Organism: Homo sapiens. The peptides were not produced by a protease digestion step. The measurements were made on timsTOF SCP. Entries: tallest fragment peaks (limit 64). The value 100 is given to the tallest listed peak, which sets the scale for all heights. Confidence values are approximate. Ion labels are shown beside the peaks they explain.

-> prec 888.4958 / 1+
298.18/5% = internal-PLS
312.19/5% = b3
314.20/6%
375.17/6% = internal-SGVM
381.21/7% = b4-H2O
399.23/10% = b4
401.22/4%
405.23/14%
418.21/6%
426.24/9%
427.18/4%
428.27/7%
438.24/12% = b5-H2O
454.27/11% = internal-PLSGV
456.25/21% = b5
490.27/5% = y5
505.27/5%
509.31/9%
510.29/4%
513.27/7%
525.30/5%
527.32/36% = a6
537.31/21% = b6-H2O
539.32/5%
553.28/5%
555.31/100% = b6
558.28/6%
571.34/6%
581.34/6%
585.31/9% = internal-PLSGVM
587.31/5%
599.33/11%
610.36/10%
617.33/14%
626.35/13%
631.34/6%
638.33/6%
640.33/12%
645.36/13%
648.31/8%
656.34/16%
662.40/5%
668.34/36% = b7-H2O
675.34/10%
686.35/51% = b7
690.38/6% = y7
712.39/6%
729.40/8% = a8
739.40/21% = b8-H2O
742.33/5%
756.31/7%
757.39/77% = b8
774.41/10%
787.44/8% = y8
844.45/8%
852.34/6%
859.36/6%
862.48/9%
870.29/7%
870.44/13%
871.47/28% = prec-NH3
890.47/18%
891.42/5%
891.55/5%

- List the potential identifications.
  TPLSGVMAI (prob. 99%)

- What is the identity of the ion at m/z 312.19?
  The ion at m/z 312.19 is b3, corresponding to the first 3 residues (TPL), charge 1+.